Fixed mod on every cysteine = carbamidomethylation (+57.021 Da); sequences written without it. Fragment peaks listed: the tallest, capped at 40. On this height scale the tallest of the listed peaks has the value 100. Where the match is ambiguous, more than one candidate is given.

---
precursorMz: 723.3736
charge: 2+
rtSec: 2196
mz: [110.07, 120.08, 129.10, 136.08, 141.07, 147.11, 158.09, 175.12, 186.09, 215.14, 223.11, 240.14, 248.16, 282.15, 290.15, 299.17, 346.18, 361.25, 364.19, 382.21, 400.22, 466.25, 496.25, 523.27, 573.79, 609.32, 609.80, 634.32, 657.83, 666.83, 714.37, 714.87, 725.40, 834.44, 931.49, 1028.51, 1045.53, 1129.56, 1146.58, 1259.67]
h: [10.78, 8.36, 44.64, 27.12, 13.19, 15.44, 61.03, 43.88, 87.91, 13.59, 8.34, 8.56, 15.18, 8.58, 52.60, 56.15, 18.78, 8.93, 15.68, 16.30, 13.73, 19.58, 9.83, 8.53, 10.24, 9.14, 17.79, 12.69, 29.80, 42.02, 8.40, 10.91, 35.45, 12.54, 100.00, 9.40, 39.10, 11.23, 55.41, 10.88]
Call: NALTNPSLTKDDR with an M+1 precursor
Probability correct: 0.90
Modified residues: none; Formula: C59H101N19O23; Monoisotopic mass: 1443.7318 Da; Intensity explained: 65%; Neutral mass: 1444.733 Da (M+1 peak); Residues whose order the peaks leave open: N1-A2, S7-L8, T9-D11
Fragment ions:
* 175.12 = y1
* 290.15 = y2
* 634.32 = y5
* 834.44 = y7
* 931.49 = y8
* 466.25 = y8^2
* 1045.53 = y9
* 523.27 = y9^2
* 1146.58 = y10
* 573.79 = y10^2
* 1259.67 = y11
* 186.09 = b2
* 299.17 = b3
* 400.22 = b4
* 1028.51 = y9-NH3
* 1129.56 = y10-NH3
* 282.15 = b3-NH3
* 382.21 = b4-H2O
* 496.25 = b5-H2O
* 158.09 = a2
* 215.14 = LT internal

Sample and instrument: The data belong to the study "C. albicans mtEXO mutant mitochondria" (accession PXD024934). Derived from Candida albicans. Sample details: material: isolated mitochondria; extract: FASP trypsin digest. Proteins were cut into peptides with trypsin. Acquisition details: instrument LTQ Orbitrap Elite, fragmentation HCD.